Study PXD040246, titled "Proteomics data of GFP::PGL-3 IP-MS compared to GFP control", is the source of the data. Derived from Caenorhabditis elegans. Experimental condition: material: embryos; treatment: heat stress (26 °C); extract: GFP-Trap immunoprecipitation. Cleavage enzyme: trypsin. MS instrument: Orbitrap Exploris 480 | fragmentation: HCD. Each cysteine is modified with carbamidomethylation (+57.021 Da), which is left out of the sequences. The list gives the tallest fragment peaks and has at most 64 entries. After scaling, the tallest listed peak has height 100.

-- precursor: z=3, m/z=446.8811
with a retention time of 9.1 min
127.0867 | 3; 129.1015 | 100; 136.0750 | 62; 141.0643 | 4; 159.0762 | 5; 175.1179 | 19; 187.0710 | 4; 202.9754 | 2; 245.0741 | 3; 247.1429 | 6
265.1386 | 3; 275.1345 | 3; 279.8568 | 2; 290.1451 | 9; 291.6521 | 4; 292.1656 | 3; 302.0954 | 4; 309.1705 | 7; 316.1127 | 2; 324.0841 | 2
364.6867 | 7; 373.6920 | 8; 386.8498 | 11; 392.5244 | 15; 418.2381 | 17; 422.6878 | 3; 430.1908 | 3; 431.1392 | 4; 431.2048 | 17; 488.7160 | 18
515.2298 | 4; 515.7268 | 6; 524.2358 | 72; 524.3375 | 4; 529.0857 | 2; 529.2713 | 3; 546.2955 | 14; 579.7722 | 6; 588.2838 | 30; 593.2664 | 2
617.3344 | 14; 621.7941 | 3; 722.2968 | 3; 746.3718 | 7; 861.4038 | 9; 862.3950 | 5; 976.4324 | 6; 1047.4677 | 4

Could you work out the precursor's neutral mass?
Applying (m/z − 1.00728) × 3 yields 1337.621 Da.

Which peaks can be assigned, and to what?
175.1179 y1 | 290.1451 y2 | 418.2381 y3 | 546.2955 y4 | 617.3344 y5 | 309.1705 y5++ | 746.3718 y6 | 373.6920 y6++ | 861.4038 y7 | 431.2048 y7++ | 976.4324 y8 | 488.7160 y8++ | 1047.4677 y9 | 524.2358 y9++ | 588.2838 y10++ | 392.5244 y10+++ | 292.1656 b2 | 722.2968 b6 | 529.2713 y4-NH3 | 265.1386 y4-NH3++ | 364.6867 y6-H2O++ | 422.6878 y7-NH3++ | 515.2298 y9-H2O++ | 515.7268 y9-NH3++ | 579.7722 y10-NH3++ | 275.1345 b2-NH3 | 159.0762 AD-CO internal | 187.0710 AD internal | 245.0741 DE internal | 302.0954 ADD internal | 316.1127 DEA internal | 430.1908 KADD internal | 431.1392 ADDE internal | 136.0750 imm Y

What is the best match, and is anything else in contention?
YKADDEAQKDR
ID confidence: 99%